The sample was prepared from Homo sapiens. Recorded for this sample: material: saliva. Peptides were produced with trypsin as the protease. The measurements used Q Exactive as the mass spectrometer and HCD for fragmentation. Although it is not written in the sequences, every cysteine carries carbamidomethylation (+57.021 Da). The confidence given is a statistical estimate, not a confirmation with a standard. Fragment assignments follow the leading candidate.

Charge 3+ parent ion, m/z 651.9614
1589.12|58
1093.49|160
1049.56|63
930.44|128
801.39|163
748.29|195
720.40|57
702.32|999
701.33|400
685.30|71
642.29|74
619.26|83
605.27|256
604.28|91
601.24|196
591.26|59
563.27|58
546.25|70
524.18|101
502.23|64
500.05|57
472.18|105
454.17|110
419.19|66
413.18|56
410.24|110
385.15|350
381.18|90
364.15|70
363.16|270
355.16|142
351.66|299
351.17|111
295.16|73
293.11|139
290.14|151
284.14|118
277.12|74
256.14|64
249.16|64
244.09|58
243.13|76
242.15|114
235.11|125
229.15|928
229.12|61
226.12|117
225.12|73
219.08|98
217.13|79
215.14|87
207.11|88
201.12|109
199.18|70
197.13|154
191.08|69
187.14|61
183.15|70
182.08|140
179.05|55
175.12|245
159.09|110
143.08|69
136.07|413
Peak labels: 136.07: immonium Y | 159.09: immonium W | 175.12: y1 | 197.13: a2 | 201.12: EV-CO internal | 207.11: b2-H2O | 215.14: EI-CO internal | 225.12: b2 | 229.12: EV internal | 235.11: SF internal | 243.13: EI internal | 256.14: PW-CO internal | 277.12: FE internal | 284.14: PW internal | 290.14: y2 | 293.11: YE internal | 351.66: y5^2+ | 385.15: b3 | 413.18: PWE internal | 419.19: y3 | 454.17: b4-H2O | 472.18: b4 | 524.18: CSFE internal | 591.26: a5 | 601.24: b5-H2O | 605.27: y4 | 619.26: b5 | 685.30: y5-NH3 | 702.32: y5 | 748.29: b6 | 801.39: y6 | 1093.49: y8
Possible identities:
1. (pyro)-QLCSFEIYEVPWEDR	0.99
Calculated monoisotopic mass: 1952.8615 Da
Error: +0.5 ppm
Explained intensity: 57%
Cleavages seen: 12 of 14
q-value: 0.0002
Source protein: Cystatin-S (CST4, P01036)
Position in protein: 116-130
Protein's organism: Homo sapiens